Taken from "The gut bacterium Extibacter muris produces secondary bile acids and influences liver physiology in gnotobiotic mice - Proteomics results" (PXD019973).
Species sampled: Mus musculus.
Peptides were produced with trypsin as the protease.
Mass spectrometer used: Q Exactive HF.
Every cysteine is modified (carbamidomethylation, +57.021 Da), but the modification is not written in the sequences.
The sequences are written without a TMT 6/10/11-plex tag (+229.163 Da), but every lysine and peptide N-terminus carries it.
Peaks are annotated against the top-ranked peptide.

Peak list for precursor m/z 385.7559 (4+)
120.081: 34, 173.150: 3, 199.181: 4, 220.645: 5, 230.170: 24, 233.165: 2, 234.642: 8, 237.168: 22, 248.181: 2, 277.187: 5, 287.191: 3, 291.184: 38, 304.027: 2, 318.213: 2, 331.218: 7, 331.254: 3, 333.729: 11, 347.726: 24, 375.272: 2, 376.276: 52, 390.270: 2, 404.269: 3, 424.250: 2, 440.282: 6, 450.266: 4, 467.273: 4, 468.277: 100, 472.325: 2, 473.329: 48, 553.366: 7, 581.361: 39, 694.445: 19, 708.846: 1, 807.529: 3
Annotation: 120.081 [imm. F], 230.170 [whole tag], 234.642 [b2++], 237.168 [y2++], 291.184 [b3++], 331.218 [b1+], 347.726 [b4++], 376.276 [y1+], 404.269 [b5++], 440.282 [a2+], 450.266 [b2-H2O+], 468.277 [b2+], 473.329 [y2+], 553.366 [a3+], 581.361 [b3+], 694.445 [b4+], 807.529 [b5+]
Best hit: THILLFLPK
Estimated confidence: very high, 99%
Runners-up: none
PTMs: only the fixed ones; Theoretical neutral mass: 1538.9954 Da; Error: -0.6 ppm; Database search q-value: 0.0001; Species: Mus musculus